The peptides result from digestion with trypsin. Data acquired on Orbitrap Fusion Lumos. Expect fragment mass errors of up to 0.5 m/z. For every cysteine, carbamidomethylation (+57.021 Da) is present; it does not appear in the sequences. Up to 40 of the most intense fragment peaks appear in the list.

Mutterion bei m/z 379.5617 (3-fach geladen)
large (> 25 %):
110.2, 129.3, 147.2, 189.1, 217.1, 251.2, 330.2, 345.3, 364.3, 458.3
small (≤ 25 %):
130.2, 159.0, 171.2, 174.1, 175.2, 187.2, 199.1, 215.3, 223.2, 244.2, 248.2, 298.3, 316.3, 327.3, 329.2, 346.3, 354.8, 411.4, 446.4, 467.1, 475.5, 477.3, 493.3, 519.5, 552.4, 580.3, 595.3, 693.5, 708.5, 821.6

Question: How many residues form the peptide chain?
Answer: A total of 10 residues.

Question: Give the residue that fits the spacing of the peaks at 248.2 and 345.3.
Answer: The gap comes to 97.1. The residue that fits is proline (P), residue mass 97.1.

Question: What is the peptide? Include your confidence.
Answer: {"VSELLHIPTK": "99%"}

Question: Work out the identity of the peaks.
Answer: 110.2 = imm. H | 147.2 = y1 | 187.2 = b2 | 248.2 = y2 | 298.3 = y5 2+ | 327.3 = y3-H2O | 345.3 = y3 | 354.8 = y6 2+ | 411.4 = y7 2+ or b4-H2O | 458.3 = y4 | 519.5 = y9 2+ | 595.3 = y5 | 708.5 = y6 | 821.6 = y7

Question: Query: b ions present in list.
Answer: b2.

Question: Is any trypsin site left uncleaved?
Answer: No, none.

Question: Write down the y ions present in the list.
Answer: y1, y2, y3, y4, y5, y6, y7 and y9.